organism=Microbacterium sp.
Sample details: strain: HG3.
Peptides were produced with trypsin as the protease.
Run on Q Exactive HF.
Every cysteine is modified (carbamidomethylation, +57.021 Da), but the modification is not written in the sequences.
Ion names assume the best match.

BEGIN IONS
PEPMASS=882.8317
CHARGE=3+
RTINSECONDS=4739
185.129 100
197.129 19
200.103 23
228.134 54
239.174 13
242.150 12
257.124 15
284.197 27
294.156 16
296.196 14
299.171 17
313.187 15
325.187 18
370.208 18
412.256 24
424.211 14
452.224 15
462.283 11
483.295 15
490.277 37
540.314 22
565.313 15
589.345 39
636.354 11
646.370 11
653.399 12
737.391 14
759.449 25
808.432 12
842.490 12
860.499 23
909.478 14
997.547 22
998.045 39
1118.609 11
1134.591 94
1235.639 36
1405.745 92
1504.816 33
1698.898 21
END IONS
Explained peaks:
y4	452.224
y5 +L	565.313
y6 +A	636.354
y7 +T	737.391
y8 +A	808.432
y9 +T	909.478
y11 +PQ	1134.591
y12 +T	1235.639
y14 +GL	1405.745
y15 +V	1504.816
y17 +GH	1698.898
y20++ +PVV	997.547
b2 +AL	185.129
b3 +V	284.197
b4 +Q	412.256
b5 +A	483.295
b6 +G	540.314
b7 +I	653.399
b18-H2O++	860.499
internal PV	197.129
internal QA	200.103
internal VQ	228.134
internal AGI	242.150
internal QAG	257.124
internal VGH	294.156
internal PVV	296.196
internal VQA	299.171
internal QAGI	370.208
internal PVVGH	490.277
internal PVVGHV	589.345
y20++ iso1	998.045
Peptide call: ALVQAGIPVVGHVGLTPQTATALGGYR
Match confidence: 99%
Other possibilities: none
Modified residues: none
Calculated monoisotopic mass: 2645.4653 Da
Explained intensity: 87%
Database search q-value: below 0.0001
Observed mass: 2645.473 Da
Residues the ladder does not order: A1-L2, P8-V10, G11-H12, G14-L15, P17-Q18, G24-R27